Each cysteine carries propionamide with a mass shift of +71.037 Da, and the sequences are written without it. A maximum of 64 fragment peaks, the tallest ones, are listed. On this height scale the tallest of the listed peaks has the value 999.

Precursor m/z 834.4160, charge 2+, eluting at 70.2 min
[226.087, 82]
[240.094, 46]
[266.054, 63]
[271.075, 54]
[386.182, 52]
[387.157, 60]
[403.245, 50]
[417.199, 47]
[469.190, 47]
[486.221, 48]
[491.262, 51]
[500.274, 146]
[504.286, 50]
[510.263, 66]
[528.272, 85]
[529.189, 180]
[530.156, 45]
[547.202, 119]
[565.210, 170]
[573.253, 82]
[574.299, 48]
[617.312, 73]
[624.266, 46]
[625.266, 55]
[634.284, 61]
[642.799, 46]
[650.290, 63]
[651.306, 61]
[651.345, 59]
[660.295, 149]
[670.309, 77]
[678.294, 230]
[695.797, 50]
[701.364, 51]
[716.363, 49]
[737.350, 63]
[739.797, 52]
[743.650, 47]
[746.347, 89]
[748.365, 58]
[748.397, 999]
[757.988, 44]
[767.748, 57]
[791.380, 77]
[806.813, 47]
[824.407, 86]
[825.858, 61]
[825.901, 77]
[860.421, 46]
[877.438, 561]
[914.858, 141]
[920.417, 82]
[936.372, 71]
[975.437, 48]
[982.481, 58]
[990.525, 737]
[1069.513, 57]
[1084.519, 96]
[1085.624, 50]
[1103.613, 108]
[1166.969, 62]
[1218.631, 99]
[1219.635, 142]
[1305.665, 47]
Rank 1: SSSTSDILEPFTVER [very strong]
Mods: none | Calculated monoisotopic mass: 1666.8050 Da | Precursor error: +7.5 ppm | Share of listed intensity explained: 53% | Bonds covered: 7 of 14 | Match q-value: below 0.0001 | Protein: Ral GTPase-activating protein subunit alpha-1 (RALGAPA1, Q6GYQ0) | Protein positions: 795-809 | Order not fixed by the main ion series: S1-T4, F11-R15
Peaks accounted for:
[226.087, 82] (unassigned)
[240.094, 46] (unassigned)
[266.054, 63] (unassigned)
[271.075, 54] (unassigned)
[386.182, 52] (unassigned)
[387.157, 60] (unassigned)
[403.245, 50] (unassigned)
[417.199, 47] (internal-TSDI)
[469.190, 47] (unassigned)
[486.221, 48] (unassigned)
[491.262, 51] (unassigned)
[500.274, 146] (unassigned)
[504.286, 50] (unassigned)
[510.263, 66] (unassigned)
[528.272, 85] (unassigned)
[529.189, 180] (unassigned)
[530.156, 45] (unassigned)
[547.202, 119] (b6-H2O)
[565.210, 170] (b6)
[573.253, 82] (unassigned)
[574.299, 48] (unassigned)
[617.312, 73] (unassigned)
[624.266, 46] (unassigned)
[625.266, 55] (unassigned)
[634.284, 61] (unassigned)
[642.799, 46] (unassigned)
[650.290, 63] (unassigned)
[651.306, 61] (unassigned)
[651.345, 59] (y5)
[660.295, 149] (unassigned)
[670.309, 77] (unassigned)
[678.294, 230] (b7)
[695.797, 50] (unassigned)
[701.364, 51] (unassigned)
[716.363, 49] (unassigned)
[737.350, 63] (unassigned)
[739.797, 52] (unassigned)
[743.650, 47] (unassigned)
[746.347, 89] (unassigned)
[748.365, 58] (unassigned)
[748.397, 999] (y6)
[757.988, 44] (unassigned)
[767.748, 57] (unassigned)
[791.380, 77] (b8)
[806.813, 47] (unassigned)
[824.407, 86] (unassigned)
[825.858, 61] (unassigned)
[825.901, 77] (p-NH3²⁺)
[860.421, 46] (y7-NH3)
[877.438, 561] (y7)
[914.858, 141] (unassigned)
[920.417, 82] (b9)
[936.372, 71] (unassigned)
[975.437, 48] (unassigned)
[982.481, 58] (unassigned)
[990.525, 737] (y8)
[1069.513, 57] (unassigned)
[1084.519, 96] (unassigned)
[1085.624, 50] (unassigned)
[1103.613, 108] (y9)
[1166.969, 62] (unassigned)
[1218.631, 99] (y10)
[1219.635, 142] (y10+i)
[1305.665, 47] (y11)

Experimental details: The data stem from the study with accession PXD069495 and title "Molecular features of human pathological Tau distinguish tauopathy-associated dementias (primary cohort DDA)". Organism of origin: Homo sapiens. Sample details: material: cerebral cortex; clinical group: Alzheimer disease; extract: sarkosyl-insoluble fraction. The digesting enzyme was trypsin. The measurements were made on timsTOF Pro.